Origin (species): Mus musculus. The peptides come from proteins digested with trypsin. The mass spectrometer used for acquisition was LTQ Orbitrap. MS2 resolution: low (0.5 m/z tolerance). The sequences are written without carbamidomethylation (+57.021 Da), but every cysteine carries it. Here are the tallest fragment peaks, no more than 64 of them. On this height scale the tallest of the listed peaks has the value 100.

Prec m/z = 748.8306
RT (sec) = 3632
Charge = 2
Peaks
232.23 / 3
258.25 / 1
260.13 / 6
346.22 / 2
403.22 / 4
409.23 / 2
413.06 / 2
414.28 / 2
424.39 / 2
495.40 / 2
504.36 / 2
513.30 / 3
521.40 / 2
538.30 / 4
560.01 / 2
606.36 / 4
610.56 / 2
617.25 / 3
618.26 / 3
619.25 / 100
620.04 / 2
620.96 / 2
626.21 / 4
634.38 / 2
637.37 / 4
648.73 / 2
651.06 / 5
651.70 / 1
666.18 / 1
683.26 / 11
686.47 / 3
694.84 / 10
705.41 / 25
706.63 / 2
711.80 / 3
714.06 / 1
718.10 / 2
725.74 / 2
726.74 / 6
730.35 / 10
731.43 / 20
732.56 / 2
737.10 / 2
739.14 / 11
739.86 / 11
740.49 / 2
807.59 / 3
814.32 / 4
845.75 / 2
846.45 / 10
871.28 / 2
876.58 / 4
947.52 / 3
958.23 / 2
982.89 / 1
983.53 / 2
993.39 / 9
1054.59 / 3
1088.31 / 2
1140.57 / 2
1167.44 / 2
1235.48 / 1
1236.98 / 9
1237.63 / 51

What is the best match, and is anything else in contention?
{"CVPFFYGGCGGNR(+6)": 0.99}

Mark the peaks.
ion	m/z
y4	409.23
y6 +GC	626.21
y7 +G	683.26
y8 +Y	846.45
y9 +F	993.39
y11 +PF	1237.63
y11²⁺	619.25
b2 +CV	260.13
b6	814.32
p-H2O²⁺	739.86

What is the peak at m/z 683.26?
For m/z 683.26, the assignment is y7: the last 7 residues (GGCGGNR), charge 1+.

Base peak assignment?
m/z 619.25 corresponds to y11²⁺, i.e. the last 11 residues (PFFYGGCGGNR), charge 2+.

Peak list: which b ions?
b2 and b6.